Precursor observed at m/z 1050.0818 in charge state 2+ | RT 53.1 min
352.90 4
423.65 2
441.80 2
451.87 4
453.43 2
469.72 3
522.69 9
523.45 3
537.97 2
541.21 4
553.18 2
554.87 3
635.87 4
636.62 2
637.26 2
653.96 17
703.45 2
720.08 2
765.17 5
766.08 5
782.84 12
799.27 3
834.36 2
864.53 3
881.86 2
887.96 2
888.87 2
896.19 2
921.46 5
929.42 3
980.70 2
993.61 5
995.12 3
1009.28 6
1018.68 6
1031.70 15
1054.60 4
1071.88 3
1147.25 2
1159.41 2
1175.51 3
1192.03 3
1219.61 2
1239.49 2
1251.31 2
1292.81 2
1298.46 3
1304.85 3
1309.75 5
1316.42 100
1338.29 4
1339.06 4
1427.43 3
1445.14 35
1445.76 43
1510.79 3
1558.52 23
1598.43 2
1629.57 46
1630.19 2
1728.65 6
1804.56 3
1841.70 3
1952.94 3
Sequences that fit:
1. EQLVAIEPFEEAEILGAIK, 99%
Modifications: none | Chemical formula: C96H155N21O31 | Monoisotopic mass: 2098.1198 Da | Explained intensity: 60% | Cleavages seen: 7 of 18 | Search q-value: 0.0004 | Species: Trichococcus patagoniensis | Residues the ladder does not order: E1-Q2, P8-I14, L15-K19
Explained peaks:
352.90 4 b3-H2O+
423.65 2 unassigned
441.80 2 unassigned
451.87 4 b4-H2O+
453.43 2 unassigned
469.72 3 unassigned
522.69 9 unassigned
523.45 3 unassigned
537.97 2 unassigned
541.21 4 b5+
553.18 2 unassigned
554.87 3 unassigned
635.87 4 unassigned
636.62 2 unassigned
637.26 2 unassigned
653.96 17 b6+
703.45 2 unassigned
720.08 2 unassigned
765.17 5 b7-H2O+
766.08 5 b7-NH3+
782.84 12 unassigned
799.27 3 unassigned
834.36 2 unassigned
864.53 3 unassigned
881.86 2 unassigned
887.96 2 unassigned
888.87 2 unassigned
896.19 2 unassigned
921.46 5 y17++
929.42 3 unassigned
980.70 2 unassigned
993.61 5 unassigned
995.12 3 unassigned
1009.28 6 b9-H2O+
1018.68 6 unassigned
1031.70 15 unassigned
1054.60 4 unassigned
1071.88 3 unassigned
1147.25 2 unassigned
1159.41 2 unassigned
1175.51 3 unassigned
1192.03 3 unassigned
1219.61 2 unassigned
1239.49 2 unassigned
1251.31 2 unassigned
1292.81 2 unassigned
1298.46 3 y12-H2O+
1304.85 3 unassigned
1309.75 5 unassigned
1316.42 100 y12+
1338.29 4 b12-H2O+
1339.06 4 unassigned
1427.43 3 y13-H2O+
1445.14 35 unassigned
1445.76 43 y13+
1510.79 3 unassigned
1558.52 23 y14+
1598.43 2 b14+
1629.57 46 y15+
1630.19 2 unassigned
1728.65 6 y16+
1804.56 3 unassigned
1841.70 3 y17+
1952.94 3 unassigned

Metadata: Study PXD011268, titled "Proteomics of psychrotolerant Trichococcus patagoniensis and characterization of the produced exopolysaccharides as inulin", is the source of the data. Organism of origin: Trichococcus patagoniensis. Sample details: strain: DSM 18806T; material: cells; treatment: growth at 0 °C; extract: French press lysate, in-gel tryptic digest; fraction: gel slice b. Enzyme used for proteolysis: trypsin. Fragmentation by CID; spectra measured on LTQ Orbitrap. MS2 resolution: low (0.5 m/z tolerance).